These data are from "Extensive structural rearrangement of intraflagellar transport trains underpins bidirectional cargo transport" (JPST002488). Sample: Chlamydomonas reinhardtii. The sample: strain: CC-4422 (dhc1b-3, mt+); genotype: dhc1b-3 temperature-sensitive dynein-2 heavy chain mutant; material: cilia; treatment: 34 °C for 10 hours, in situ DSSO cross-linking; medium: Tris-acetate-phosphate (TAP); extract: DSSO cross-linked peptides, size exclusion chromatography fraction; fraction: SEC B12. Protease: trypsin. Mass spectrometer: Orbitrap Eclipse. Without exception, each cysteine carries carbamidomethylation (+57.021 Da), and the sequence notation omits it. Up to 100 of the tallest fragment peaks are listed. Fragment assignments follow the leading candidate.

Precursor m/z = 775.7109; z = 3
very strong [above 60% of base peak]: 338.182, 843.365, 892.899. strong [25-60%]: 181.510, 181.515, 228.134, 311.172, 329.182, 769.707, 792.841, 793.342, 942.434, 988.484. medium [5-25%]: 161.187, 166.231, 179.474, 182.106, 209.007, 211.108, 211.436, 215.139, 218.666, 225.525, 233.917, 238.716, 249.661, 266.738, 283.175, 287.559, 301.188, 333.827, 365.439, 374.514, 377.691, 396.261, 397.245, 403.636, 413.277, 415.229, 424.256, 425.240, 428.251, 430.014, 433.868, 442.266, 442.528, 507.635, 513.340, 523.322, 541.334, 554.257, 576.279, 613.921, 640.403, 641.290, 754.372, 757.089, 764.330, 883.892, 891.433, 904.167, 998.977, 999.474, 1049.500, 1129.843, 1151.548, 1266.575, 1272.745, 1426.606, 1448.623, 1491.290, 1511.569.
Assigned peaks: 338.182 y2, 554.257 y4, 641.290 y5, 754.372 y6, 377.691 y6++, 891.433 y7, 988.484 y8, 1151.548 y9, 576.279 y9++, 1266.575 y10, 1426.606 y11, 764.330 y12++, 792.841 y13++, 843.365 y14++, 892.899 y15++, 942.434 y16++, 998.977 y17++, 1049.500 y18++, 228.134 b2, 329.182 b3, 442.266 b4, 541.334 b5, 640.403 b6, 883.892 y15-H2O++, 211.108 b2-NH3, 311.172 b3-H2O, 424.256 b4-H2O, 425.240 b4-NH3, 523.322 b5-H2O, 301.188 a3, 513.340 a5, 769.707 precursor-H2O+++, 215.139 internal-TL, 413.277 internal-TLVV, 428.251 internal-NTLV, 793.342 y13++ 13C, 999.474 y17++ 13C
Candidate peptides:
1. LNTLVVTGTCDYPHISTDYR: 0.99
Modified residues: only the fixed ones
Elemental formula: C101H157N27O34S
Error: +0.1 ppm
Backbone bonds with an ion: 16 of 19
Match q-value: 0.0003
Protein's organism: Chlamydomonas reinhardtii
Observed mass: 2324.111 Da
Order not fixed by the main ion series: L1-N2, T17-D18, Y19-R20